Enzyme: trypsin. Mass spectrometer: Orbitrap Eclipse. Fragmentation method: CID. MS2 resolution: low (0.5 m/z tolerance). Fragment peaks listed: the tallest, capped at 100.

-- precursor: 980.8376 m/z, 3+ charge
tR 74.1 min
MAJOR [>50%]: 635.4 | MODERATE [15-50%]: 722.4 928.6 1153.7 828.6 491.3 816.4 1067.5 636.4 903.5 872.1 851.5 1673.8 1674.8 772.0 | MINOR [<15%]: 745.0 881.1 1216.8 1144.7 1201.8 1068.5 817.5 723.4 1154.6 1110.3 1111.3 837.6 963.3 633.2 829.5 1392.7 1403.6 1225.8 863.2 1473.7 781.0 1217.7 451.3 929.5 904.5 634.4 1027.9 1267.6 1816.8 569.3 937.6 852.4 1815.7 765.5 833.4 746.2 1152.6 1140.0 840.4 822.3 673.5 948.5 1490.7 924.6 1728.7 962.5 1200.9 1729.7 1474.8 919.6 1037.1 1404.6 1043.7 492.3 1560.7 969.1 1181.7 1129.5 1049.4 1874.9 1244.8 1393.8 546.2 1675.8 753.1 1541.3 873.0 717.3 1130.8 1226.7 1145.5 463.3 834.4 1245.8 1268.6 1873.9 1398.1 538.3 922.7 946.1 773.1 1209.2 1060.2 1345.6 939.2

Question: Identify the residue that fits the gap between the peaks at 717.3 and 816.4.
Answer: The observed gap, 99.1, agrees with the residue mass of valine (V), 99.1.

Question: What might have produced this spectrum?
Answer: [TMTpro]-WPEVSPEDTQSLSLSEESPSK[TMTpro]
Match confidence: confident

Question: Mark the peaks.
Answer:
  451.3 y(1)
  463.3 a(1)
  491.3 b(1)
  492.3 b(1) iso1
  538.3 y(2)
  635.4 y(3)
  636.4 y(3) iso1
  717.3 b(3)
  722.4 y(4)
  723.4 y(4) iso1
  772.0 b(11)-18(2+)
  781.0 b(11)(2+)
  816.4 b(4)
  817.5 b(4) iso1
  828.6 b(12)-18(2+)
  837.6 b(12)(2+)
  851.5 y(5)
  852.4 y(5) iso1
  872.1 b(13)-18(2+)
  881.1 b(13)(2+)
  903.5 b(5)
  904.5 b(5) iso1
  928.6 b(14)-18(2+)
  937.6 b(14)(2+)
  1067.5 y(7)
  1068.5 y(7) iso1
  1110.3 b(17)(2+)
  1129.5 b(7)
  1144.7 b(18)-18(2+)
  1153.7 b(18)(2+)
  1216.8 y(20)-18(2+)
  1225.8 y(20)(2+)
  1267.6 y(9)
  1268.6 y(9) iso1
  1345.6 b(9)
  1473.7 b(10)
  1474.8 b(10) iso1
  1560.7 b(11)
  1673.8 b(12)
  1674.8 b(12) iso1
  1873.9 b(14)
  1874.9 b(14) iso1

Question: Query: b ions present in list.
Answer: b1, b3, b4, b5, b7, b9, b10, b11, b12, b13, b14, b17 and b18.

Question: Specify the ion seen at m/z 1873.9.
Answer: The signal at m/z 1873.9 is annotated b(14): the first 14 residues (WPEVSPEDTQSLSL), charge 1+.